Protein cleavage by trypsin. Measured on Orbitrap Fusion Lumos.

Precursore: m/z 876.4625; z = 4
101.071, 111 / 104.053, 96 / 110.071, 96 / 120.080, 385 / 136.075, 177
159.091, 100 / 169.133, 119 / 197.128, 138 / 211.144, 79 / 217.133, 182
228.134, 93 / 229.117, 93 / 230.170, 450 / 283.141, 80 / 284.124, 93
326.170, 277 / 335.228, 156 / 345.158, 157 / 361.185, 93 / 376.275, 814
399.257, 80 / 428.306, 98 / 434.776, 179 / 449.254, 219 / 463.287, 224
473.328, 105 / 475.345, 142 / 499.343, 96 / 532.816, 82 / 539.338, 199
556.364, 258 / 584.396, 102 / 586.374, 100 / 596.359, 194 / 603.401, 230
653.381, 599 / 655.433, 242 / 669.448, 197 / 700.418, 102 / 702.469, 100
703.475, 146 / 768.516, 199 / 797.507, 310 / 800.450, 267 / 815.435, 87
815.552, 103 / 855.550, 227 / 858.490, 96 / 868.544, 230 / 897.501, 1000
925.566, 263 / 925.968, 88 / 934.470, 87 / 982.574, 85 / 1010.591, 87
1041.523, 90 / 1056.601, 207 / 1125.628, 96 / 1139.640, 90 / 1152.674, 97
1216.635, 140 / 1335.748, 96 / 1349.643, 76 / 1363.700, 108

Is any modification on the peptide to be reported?
Yes. To be listed: a TMT 6/10/11-plex tag on the N-terminus, carbamidomethylation on C10 and a TMT 6/10/11-plex tag on K28.

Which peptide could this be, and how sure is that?
[TMT6plex]-VVAGLQAGMC[Carbamidomethyl]FINNYNVSPVELPFGGYK[TMT6plex]
Est. probability: 99%

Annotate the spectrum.
y6 897.50
y1 376.28
y4 653.38
whole tag 230.17
Imm-F 120.08
b6 797.51
PVE internal 326.17
y5 800.45
b8 925.57
b4 556.36
b7 868.54
y6^2 449.25
b9 1056.60
y2 539.34
b5 669.45
y3 596.36
Imm-Y 136.08
b10 1216.64
PV internal 197.13
PV-CO internal 169.13
Imm-Q 101.07
b11 1363.70
b2 428.31
y10 1335.75
b3 499.34
Imm-M 104.05
IN internal 228.13
VE internal 229.12
y7 1010.59
LP internal 211.14

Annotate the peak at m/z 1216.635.
Peak at m/z 1216.635, assigned b10: the first 10 residues (VVAGLQAGMC), charge 1+.

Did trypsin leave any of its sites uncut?
None were missed.

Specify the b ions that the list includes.
b2, b3, b4, b5, b6, b7, b8, b9, b10 and b11.

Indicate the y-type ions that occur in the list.
y1, y2, y3, y4, y5, y6, y7 and y10.